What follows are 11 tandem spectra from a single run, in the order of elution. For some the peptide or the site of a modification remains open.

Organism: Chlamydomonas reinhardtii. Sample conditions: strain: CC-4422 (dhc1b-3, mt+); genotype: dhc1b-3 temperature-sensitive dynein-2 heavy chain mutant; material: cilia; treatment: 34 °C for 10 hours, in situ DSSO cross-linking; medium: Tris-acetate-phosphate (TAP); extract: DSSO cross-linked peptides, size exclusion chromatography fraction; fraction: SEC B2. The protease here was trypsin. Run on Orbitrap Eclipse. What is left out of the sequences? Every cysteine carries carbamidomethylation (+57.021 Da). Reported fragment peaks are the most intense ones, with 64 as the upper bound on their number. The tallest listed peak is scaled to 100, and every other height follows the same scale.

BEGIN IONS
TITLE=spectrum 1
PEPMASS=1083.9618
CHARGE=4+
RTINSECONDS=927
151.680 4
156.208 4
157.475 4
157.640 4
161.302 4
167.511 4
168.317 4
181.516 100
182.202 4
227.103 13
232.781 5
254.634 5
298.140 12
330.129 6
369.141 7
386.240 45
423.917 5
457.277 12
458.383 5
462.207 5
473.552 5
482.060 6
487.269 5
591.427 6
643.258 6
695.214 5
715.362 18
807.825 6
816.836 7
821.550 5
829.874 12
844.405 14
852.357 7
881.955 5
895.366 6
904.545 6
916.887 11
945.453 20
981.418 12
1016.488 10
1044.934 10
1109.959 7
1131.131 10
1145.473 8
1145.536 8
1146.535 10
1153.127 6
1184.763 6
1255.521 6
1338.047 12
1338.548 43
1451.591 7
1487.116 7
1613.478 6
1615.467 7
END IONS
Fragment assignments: 298.140: int PEA; 330.129: int EEA; 386.240: y4; 457.277: y5; 643.258: int PEASEE; 715.362: y7; 807.825: b14-H2O 2+; 816.836: b14 2+; 829.874: y16 2+; 844.405: y8; 852.357: b15 2+; 945.453: y9; 1016.488: y10; 1044.934: b18 2+; 1145.536: y11; 1146.535: y11 isotope; 1338.047: b23 2+
Likeliest peptide: VKSGAYDHEEEEEEAQQEEAEEQPEASEEATEEEAPAAK
Chance of being right: 90%
Precursor mass error: +1.6 ppm; Organism: Chlamydomonas reinhardtii

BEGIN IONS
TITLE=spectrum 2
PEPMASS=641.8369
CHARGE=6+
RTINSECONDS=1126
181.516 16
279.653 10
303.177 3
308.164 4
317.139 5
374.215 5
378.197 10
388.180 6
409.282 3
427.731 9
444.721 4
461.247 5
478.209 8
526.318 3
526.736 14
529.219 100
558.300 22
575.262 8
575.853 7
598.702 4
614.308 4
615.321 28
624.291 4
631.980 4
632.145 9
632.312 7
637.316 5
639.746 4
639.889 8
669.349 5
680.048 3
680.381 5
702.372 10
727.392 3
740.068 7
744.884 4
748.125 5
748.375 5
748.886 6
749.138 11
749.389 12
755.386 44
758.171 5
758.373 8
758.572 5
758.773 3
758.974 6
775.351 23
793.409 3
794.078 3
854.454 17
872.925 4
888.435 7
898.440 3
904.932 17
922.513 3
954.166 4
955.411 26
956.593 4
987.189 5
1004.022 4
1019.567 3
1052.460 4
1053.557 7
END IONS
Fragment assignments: 279.653: y6 2+; 303.177: y3; 308.164: y7 2+; 317.139: b2; 374.215: y4; 378.197: b6 2+; 388.180: y8 2+; 409.282: int PVLV; 427.731: b7 2+; 444.721: y9 2+; 461.247: y5; 529.219: b4; 558.300: y6; 615.321: y7; 624.291: b5-H2O; 680.048: y20 3+; 680.381: y20 3+ isotope; 727.392: a6; 755.386: b6; 775.351: y8; 854.454: b7; 888.435: y9; 904.932: b15 2+; 922.513: y18 2+; 1019.567: y20 2+
Likeliest peptide: CRPDIIVPEEDRQAEPPPPPKQPVLVLCGPSAAGR
Chance of being right: 90%
Precursor mass error: +1.6 ppm; Organism: Chlamydomonas reinhardtii

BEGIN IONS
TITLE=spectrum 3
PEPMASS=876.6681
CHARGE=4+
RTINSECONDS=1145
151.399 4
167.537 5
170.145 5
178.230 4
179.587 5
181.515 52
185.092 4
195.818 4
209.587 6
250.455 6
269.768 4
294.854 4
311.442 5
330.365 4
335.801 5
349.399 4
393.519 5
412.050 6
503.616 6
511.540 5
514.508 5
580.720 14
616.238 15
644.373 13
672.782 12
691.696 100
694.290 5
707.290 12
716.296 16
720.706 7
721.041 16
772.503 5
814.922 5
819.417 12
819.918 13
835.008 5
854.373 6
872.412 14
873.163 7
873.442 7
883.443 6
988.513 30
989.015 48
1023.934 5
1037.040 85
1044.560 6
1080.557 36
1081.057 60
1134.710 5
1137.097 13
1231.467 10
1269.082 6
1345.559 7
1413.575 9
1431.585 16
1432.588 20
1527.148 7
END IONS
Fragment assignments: 185.092: int SP; 580.720: b10 2+; 616.238: b11 2+; 644.373: y6; 672.782: b12 2+; 691.696: y19 3+; 707.290: b13-H2O 2+; 716.296: b13 2+; 720.706: y20 3+; 721.041: y20 3+ isotope; 819.417: y15 2+; 819.918: y15 2+ isotope; 872.412: parent-NH3 4+; 883.443: y16 2+; 988.513: y18 2+; 989.015: y18 2+ isotope; 1037.040: y19 2+; 1080.557: y20 2+; 1081.057: y20 2+ isotope; 1137.097: y21 2+; 1231.467: b11; 1413.575: b13-H2O; 1431.585: b13; 1432.588: b13 isotope
Likeliest peptide: VYHM[+15.9949]PGDNDDALSPPIQPERPDGNLDAEVVAR
Chance of being right: 90%
Precursor mass error: +0.3 ppm; Organism: Chlamydomonas reinhardtii

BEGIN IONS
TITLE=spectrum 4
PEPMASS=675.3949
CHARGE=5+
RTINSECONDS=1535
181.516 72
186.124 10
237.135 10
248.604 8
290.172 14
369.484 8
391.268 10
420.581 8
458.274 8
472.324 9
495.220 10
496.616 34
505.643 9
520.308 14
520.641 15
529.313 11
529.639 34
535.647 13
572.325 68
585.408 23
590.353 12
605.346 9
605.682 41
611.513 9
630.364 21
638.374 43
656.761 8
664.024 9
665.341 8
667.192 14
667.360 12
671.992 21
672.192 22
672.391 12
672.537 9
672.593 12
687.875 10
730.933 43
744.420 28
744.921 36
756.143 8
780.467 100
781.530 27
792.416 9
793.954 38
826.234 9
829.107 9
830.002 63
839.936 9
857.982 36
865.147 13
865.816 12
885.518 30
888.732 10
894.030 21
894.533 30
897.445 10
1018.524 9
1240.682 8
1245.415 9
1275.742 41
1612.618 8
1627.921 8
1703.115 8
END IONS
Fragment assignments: 186.124: int GK; 290.172: b5 2+; 391.268: y7 2+; 420.581: b12 3+; 458.274: b13 3+; 472.324: y4; 495.220: int PGPNE; 496.616: b14 3+; 529.639: b15 3+; 572.325: b16 3+; 585.408: y5; 605.346: b17 3+; 630.364: b12 2+; 638.374: y12 2+; 671.992: parent-NH3 5+; 672.192: parent-NH3 5+ isotope; 672.391: parent-NH3 5+ 2nd isotope; 672.593: parent-NH3 5+ 3rd isotope; 730.933: y14 2+; 744.420: b14 2+; 744.921: b14 2+ isotope; 780.467: y15 2+; 781.530: y7; 793.954: b15 2+; 830.002: y16 2+; 857.982: b16 2+; 885.518: y17-NH3 2+; 894.030: y17 2+; 894.533: y17 2+ isotope; 1275.742: y12
Likeliest peptide: LRATHADGKPLVLDVQVVGKPGPNEPVIAILR
Chance of being right: 90%
Precursor mass error: -0.7 ppm; Organism: Chlamydomonas reinhardtii

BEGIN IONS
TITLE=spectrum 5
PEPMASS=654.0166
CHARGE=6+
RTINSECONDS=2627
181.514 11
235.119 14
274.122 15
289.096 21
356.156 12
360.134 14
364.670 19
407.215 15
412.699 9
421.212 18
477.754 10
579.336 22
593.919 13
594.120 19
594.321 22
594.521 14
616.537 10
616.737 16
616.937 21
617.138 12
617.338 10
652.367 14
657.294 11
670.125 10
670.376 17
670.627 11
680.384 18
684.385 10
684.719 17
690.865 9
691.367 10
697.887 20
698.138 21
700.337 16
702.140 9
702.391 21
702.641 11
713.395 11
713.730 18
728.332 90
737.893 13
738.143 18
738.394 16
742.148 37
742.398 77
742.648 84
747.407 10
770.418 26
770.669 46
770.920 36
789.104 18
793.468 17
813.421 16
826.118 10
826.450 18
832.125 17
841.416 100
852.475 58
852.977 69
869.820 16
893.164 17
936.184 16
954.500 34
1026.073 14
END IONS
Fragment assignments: 356.156: b7-NH3 2+; 360.134: int CQA; 364.670: b7 2+; 412.699: b8-NH3 2+; 421.212: b8 2+; 477.754: b9 2+; 579.336: y5; 657.294: b6; 680.384: y6; 684.385: y18 3+; 684.719: y18 3+ isotope; 690.865: y12 2+; 691.367: y12 2+ isotope; 700.337: a7; 713.395: y19 3+; 713.730: y19 3+ isotope; 728.332: b7; 747.407: y13 2+; 789.104: y21 3+; 793.468: y7; 813.421: a8; 841.416: b8; 852.475: y15 2+; 852.977: y15 2+ isotope; 893.164: y24 3+; 954.500: b9; 1026.073: y18 2+
Likeliest peptide: ADREANAIICQALQNISPHIPIISEENKLTPHAVR
Chance of being right: 90%
Precursor mass error: +0.6 ppm; Organism: Chlamydomonas reinhardtii

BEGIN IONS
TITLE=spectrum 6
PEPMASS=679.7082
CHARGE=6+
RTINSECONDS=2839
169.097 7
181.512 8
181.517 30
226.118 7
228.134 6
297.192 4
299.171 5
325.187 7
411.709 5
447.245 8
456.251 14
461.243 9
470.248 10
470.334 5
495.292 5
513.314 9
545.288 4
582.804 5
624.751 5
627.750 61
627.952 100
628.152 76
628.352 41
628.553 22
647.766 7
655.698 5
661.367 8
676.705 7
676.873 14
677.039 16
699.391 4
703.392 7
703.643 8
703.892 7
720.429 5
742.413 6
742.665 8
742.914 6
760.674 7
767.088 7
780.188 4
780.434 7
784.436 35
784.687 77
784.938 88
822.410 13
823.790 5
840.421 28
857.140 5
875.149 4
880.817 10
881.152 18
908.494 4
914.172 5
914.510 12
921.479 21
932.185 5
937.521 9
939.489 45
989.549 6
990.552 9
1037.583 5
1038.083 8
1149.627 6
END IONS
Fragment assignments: 226.118: b3; 228.134: int AGV; 299.171: int AGVA; 325.187: int VPAG; 411.709: b8-H2O 2+; 461.243: b9-H2O 2+; 470.248: b9 2+; 470.334: y4; 495.292: int PAGVAV; 545.288: b11-H2O 2+; 582.804: b12 2+; 676.705: parent-H2O 6+; 676.873: parent-NH3 6+; 677.039: parent-NH3 6+ isotope; 720.429: y6; 780.434: y13-NH3 2+; 822.410: b8-H2O; 840.421: b8; 857.140: y23 3+; 880.817: y24 3+; 881.152: y24 3+ isotope; 921.479: b9-H2O; 937.521: y26 3+; 939.489: b9; 989.549: y28 3+; 1037.583: y18 2+; 1038.083: y18 2+ isotope; 1149.627: y20 2+
Likeliest peptide: AGPIRTEDVPAGVAVATVAHSPLSSLYHTLKDVYSPLIK
Chance of being right: 90%
Precursor mass error: +1.4 ppm

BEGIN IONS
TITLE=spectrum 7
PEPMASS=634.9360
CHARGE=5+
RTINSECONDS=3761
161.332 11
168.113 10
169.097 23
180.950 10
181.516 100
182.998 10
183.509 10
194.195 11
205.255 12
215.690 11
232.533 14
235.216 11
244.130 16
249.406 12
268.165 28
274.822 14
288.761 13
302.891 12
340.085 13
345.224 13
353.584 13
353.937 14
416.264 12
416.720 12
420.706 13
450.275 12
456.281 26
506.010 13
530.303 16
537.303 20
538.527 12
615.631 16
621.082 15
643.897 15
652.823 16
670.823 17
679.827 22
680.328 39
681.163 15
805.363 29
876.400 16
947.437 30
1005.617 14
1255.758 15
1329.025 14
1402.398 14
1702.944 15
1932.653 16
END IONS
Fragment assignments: 244.130: int AAT; 268.165: b3-H2O; 345.224: y3; 416.264: y4; 456.281: b5; 530.303: y5; 670.823: y14-H2O 2+; 679.827: y14 2+; 805.363: y7; 876.400: y8; 947.437: y9
Likeliest peptide: ATLVAPTSVAFSLPAVSSLPAATAAADCNAAVR
Chance of being right: 90%
Precursor mass error: -0.2 ppm

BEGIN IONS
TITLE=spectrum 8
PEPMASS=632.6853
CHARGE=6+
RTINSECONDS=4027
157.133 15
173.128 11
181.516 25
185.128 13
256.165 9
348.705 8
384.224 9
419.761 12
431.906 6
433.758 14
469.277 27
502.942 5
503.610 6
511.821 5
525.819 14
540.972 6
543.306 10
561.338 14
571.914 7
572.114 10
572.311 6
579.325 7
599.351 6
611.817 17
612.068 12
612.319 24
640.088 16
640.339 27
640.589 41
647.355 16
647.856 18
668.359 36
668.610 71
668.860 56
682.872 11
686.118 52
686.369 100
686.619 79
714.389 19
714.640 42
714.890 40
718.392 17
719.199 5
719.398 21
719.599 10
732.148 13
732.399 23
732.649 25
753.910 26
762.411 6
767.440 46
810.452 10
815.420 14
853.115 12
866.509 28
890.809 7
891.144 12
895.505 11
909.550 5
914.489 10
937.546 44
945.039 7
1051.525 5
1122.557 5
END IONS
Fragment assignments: 173.128: a2; 256.165: int ALA; 348.705: b6 2+; 384.224: b7 2+; 431.906: y12 3+; 433.758: b8 2+; 469.277: b9 2+; 502.942: y15 3+; 525.819: b10 2+; 543.306: y10 2+; 561.338: b11 2+; 599.351: b5; 647.355: y12 2+; 647.856: y12 2+ isotope; 682.872: y13 2+; 718.392: y14 2+; 753.910: y15 2+; 767.440: b7; 810.452: y16 2+; 815.420: y23 3+; 853.115: y24 3+; 866.509: b8; 890.809: y25 3+; 891.144: y25 3+ isotope; 895.505: y18 2+; 909.550: a9; 914.489: y26 3+; 937.546: b9; 945.039: y19 2+
Likeliest peptide: SLERLPAVALALLCEHEVGLLAAAHAGLVGELEGRR
Chance of being right: 90%
Precursor mass error: +0.1 ppm; Organism: Chlamydomonas reinhardtii

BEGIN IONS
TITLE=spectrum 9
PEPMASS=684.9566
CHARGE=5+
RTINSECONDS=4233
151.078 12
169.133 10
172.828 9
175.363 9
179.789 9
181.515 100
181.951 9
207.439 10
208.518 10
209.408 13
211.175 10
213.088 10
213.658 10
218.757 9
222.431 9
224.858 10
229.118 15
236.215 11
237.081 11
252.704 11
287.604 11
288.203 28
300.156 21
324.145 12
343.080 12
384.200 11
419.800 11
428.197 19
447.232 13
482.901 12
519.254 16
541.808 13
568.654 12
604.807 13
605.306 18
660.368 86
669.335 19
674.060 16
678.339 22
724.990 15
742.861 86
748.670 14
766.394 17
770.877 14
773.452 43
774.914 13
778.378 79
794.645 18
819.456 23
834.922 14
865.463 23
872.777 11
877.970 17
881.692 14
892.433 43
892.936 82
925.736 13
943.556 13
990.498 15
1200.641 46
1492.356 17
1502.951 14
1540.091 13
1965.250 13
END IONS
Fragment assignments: 213.088: int DP; 229.118: int LD; 288.203: y2; 300.156: int ALD; 428.197: int PCAV; 447.232: b8 2+; 519.254: b14 3+; 604.807: b11 2+; 605.306: b11 2+ isotope; 660.368: y6; 669.335: b12-H2O 2+; 678.339: b12 2+; 742.861: b13 2+; 773.452: y7; 778.378: b14 2+; 819.456: y15 2+; 834.922: b15 2+; 892.433: b16 2+; 892.936: b16 2+ isotope; 943.556: y9; 990.498: b18 2+; 1200.641: y11
Likeliest peptide: RLDLSHNGLDSFEALDPVLQPCAVLGSLDLR
Chance of being right: 90%
Precursor mass error: -1.2 ppm; Organism: Chlamydomonas reinhardtii

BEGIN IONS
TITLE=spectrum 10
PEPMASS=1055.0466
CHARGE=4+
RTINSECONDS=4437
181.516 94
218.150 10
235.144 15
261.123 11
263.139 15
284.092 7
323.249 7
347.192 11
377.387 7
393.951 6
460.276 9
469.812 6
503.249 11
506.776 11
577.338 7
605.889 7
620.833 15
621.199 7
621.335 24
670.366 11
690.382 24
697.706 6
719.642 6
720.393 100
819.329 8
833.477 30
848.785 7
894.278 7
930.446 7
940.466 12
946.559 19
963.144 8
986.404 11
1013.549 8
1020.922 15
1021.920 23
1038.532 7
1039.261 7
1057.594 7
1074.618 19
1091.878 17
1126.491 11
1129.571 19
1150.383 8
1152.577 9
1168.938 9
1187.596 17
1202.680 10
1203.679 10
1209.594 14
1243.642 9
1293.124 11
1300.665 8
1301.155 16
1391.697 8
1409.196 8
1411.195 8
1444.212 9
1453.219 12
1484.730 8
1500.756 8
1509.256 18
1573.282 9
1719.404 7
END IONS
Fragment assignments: 218.150: y2; 235.144: a2; 263.139: b2; 347.192: y3; 460.276: y4; 503.249: int PYLE; 506.776: b10 2+; 620.833: b12 2+; 670.366: b13 2+; 690.382: b6; 720.393: y6; 833.477: y7; 946.559: y8; 1057.594: y9-NH3; 1074.618: y9; 1202.680: y10; 1203.679: y10 isotope
Likeliest peptide: YVLDKAPPGAVEVVLSYCHLCLNDTSLQQLLPYLEAK
Chance of being right: 90%
Precursor mass error: -0.4 ppm; Organism: Chlamydomonas reinhardtii

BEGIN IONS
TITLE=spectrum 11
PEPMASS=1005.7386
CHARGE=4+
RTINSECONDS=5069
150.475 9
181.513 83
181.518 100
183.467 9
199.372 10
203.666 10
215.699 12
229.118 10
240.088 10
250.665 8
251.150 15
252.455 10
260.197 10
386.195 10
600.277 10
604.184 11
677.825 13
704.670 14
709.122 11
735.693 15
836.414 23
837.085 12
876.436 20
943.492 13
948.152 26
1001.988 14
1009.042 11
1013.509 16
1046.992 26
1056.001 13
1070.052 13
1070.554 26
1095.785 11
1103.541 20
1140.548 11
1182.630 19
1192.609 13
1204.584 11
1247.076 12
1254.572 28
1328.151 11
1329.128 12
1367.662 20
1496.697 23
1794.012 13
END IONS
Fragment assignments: 251.150: b2; 260.197: y2; 600.277: b5; 1046.992: b18-NH3 2+; 1204.584: b21-NH3 2+; 1254.572: y10; 1367.662: y11; 1496.697: y12
Likeliest peptide: LHAYDQHLNM[+15.9949]ILGEVEETLTTVEIDDETYEEIIK
Chance of being right: 60%